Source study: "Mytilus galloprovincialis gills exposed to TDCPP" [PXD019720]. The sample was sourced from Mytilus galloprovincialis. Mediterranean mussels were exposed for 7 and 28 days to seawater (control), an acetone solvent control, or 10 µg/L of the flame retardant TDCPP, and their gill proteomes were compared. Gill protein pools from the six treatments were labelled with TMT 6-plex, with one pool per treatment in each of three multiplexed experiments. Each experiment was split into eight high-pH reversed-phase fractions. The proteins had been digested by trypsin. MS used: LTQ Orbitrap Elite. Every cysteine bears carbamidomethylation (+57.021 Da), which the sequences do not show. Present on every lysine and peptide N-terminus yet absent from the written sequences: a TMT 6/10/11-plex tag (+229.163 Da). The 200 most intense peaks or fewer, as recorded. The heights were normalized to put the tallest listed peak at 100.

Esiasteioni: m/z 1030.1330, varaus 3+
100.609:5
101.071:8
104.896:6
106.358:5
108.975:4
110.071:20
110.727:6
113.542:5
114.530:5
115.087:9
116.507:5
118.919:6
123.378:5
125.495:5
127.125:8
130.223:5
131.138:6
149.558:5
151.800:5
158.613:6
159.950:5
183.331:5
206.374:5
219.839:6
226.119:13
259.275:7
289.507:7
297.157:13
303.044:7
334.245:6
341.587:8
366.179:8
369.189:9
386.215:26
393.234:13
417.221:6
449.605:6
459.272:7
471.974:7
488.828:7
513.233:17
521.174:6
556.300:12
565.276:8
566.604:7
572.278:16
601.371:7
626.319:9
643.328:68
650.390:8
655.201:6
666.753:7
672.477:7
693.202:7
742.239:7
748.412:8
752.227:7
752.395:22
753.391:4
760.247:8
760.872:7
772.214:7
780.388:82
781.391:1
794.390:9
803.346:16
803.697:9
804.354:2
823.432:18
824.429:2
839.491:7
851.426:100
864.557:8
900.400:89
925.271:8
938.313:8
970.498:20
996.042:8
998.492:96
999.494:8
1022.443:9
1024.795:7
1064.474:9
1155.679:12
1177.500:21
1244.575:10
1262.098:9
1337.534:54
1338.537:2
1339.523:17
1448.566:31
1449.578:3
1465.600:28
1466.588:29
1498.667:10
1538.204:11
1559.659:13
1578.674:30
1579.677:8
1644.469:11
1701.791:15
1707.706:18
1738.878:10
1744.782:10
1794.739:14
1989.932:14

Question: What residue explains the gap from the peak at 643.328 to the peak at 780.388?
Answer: For a gap of 137.060, the match is histidine (H), with residue mass 137.059.

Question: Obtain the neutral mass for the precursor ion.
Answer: The value is 3087.377 Da, the product of (m/z − 1.00728) and 3.

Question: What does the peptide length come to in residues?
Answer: Its length is 24 residues.

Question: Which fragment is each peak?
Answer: y3+ +PNR (386.215) | y5+ +GE (572.278) | y7+ +CA (803.346) | y8+ +P (900.400) | y10+ +NY (1177.500) | y11+ +C (1337.534) | y12+ +Q (1465.600) | y13+ +L (1578.674) | y14+ +E (1707.706) | y15+ +S (1794.739) | b1+ +Y (393.234) | b2+ +Y (556.300) | b3+ +S (643.328) | b4+ +H (780.388) | b5+ +A (851.426) | b6+ +F (998.492) | y3-NH3+ (369.189) | y12-NH3+ (1448.566) | a4+ (752.395) | a5+ (823.432) | a6+ (970.498) | PQ internal (226.119) | PQA internal (297.157) | PQASE internal (513.233) | PQASEL internal (626.319) | imm Q (101.071) | imm H (110.071) | reporter (127.125) | reporter (131.138) | b4+ isotope (781.391) | y7+ isotope (804.354) | a5+ isotope (824.429) | b6+ isotope (999.494) | y11+ isotope (1338.537) | y12-NH3+ isotope (1449.578) | y13+ isotope (1579.677)

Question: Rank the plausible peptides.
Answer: YYSHAFPQASELQCNYPCAGEPNR
Confidence in the match: secure

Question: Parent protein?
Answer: WSC domain-containing protein (MGAL_10B067460, A0A8B6EF31), residues 118 to 141.

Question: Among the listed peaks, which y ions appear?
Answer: y3, y5, y7, y8, y10, y11, y12, y13, y14 and y15.